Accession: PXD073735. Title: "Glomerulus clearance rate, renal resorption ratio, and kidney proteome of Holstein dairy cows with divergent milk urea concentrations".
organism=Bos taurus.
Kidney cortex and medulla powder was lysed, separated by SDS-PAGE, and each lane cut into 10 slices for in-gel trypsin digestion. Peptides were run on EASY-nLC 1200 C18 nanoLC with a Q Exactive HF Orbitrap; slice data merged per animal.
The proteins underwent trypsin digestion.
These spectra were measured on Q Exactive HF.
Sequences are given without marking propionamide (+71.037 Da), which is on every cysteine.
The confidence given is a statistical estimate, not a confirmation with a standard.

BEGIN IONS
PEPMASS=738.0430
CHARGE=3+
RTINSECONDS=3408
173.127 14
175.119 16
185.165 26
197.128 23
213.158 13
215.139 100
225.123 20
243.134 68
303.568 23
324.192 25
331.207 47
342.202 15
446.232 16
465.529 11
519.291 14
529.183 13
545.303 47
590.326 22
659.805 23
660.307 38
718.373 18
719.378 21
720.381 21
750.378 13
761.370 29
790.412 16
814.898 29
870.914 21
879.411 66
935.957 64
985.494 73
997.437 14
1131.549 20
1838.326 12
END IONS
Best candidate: EIVIEERPDQELTDVN[Deamidated]GVR (0.99)
Theoretical neutral mass: 2211.1019 Da
Mass error: +2.4 ppm
Taxon: Bos taurus
Observed mass: 2211.107 Da
Stretches of unproven order: E1-I2, R7-D9, Q10-L12, T13-D14, G17-V18
Annotation: 215.139 is a2+, 985.494 is y17++, 243.134 is b2+, 879.411 is y15++, 935.957 is y16++, 331.207 is y3+, 545.303 is y5+, 761.370 is y7+, 814.898 is y14++, 185.165 is int(IV-CO), 324.192 is b3-H2O+, 870.914 is y15-NH3++, 1131.549 is y10+, 225.123 is b2-H2O+, 446.232 is y4+, 175.119 is y1+, 342.202 is b3+, 213.158 is int(IV), 750.378 is y13++